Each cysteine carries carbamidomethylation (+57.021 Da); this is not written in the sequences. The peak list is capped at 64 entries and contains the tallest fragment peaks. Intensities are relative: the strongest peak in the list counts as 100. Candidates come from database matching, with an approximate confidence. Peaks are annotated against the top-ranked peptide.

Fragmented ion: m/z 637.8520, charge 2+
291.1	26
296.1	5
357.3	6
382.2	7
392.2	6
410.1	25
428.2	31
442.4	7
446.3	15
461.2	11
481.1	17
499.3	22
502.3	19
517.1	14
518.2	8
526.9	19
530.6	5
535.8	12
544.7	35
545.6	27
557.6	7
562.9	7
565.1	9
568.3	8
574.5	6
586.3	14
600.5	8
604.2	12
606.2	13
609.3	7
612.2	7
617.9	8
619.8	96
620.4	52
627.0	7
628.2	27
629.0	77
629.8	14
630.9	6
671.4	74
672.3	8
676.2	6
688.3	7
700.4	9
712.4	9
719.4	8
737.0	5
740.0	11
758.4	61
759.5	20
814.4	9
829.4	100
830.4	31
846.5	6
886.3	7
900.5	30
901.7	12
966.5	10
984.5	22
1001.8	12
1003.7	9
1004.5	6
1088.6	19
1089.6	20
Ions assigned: 291.1: y3, 357.3: b4-H2O, 428.2: b5-H2O, 446.3: b5, 461.2: y5, 499.3: b6-H2O, 544.7: y12 2+, 574.5: y6, 586.3: b7-H2O, 604.2: b7, 629.0: parent-H2O 2+, 671.4: y7, 672.3: y7 isotope, 758.4: y8, 759.5: y8 isotope, 814.4: b9, 829.4: y9, 830.4: y9 isotope, 900.5: y10, 901.7: y10 isotope, 966.5: b11-H2O, 984.5: b11, 1088.6: y12
First choice: SVSTAASPIAVGSK
Confidence: 0.99
Formula: C54H95N15O20; Calculated mass: 1273.6878 Da; Error: +1.3 ppm; Taxon: Ceratopteris richardii; Observed mass: 1273.689 Da; Residues whose order the peaks leave open: S1-V2, S3-T4, A10-V11, G12-K14

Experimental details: The material is from Ceratopteris richardii. Digested with trypsin. MS used: Orbitrap Fusion. Fragment m/z values are accurate only to about 0.5.